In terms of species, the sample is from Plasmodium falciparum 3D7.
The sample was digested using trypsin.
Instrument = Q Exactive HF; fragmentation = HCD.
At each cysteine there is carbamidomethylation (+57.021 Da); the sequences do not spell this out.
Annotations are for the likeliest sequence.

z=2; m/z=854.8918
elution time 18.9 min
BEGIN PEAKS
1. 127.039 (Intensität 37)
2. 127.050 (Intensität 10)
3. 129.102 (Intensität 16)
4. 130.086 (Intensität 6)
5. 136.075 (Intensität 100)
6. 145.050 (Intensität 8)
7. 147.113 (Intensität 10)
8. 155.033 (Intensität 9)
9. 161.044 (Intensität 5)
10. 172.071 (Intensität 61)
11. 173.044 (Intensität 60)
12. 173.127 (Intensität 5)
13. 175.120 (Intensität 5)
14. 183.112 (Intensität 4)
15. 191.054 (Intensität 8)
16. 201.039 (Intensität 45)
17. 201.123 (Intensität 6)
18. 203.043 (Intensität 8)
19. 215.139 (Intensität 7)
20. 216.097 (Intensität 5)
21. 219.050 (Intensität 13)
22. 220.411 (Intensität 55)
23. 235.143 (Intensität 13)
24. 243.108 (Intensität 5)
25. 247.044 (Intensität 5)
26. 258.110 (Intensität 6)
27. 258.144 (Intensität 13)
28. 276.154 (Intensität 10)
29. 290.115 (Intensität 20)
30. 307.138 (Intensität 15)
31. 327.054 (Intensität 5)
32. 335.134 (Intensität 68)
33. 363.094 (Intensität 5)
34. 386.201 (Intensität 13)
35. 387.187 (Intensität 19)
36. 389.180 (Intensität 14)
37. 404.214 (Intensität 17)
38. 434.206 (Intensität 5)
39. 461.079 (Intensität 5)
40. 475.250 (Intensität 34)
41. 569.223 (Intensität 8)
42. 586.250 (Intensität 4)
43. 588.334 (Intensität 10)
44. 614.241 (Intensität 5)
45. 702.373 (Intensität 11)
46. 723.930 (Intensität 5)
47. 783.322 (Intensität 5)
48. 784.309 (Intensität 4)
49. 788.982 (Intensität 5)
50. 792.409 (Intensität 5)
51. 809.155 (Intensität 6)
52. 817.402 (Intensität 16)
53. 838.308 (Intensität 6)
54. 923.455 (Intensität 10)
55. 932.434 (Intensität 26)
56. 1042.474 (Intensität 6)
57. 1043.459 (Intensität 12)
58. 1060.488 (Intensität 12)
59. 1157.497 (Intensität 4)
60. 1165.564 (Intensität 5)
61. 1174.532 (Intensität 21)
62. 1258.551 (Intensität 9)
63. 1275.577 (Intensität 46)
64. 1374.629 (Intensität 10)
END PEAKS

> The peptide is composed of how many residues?
15 residues long.

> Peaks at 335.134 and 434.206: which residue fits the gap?
They sit 99.072 apart, and that matches valine (V) (residue mass 99.068).

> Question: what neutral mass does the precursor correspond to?
1707.769 Da = 2 × (m/z − 1.00728).

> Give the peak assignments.
y1-H2O at 129.102; y1-NH3 at 130.086; immonium Y at 136.075; y1 at 147.113; b2 at 172.071; internal VT-CO at 173.127; internal VT-H2O at 183.112; internal VT at 201.123; internal TN at 216.097; internal NQ at 243.108; internal QE at 258.110; y2-H2O at 258.144; y2 at 276.154; a3 at 307.138; b3 at 335.134; y3-H2O at 386.201; y3-NH3 at 387.187; y3 at 404.214; b4 at 434.206; y4 at 475.250; y5 at 588.334; y6 at 702.373; y7 at 817.402; y8 at 932.434; y9-H2O at 1042.474; y9-NH3 at 1043.459; y9 at 1060.488; y10-NH3 at 1157.497; y10 at 1174.532; y11-NH3 at 1258.551; y11 at 1275.577

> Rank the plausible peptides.
GNYVTNQDDNLAQEK [secure, 99%]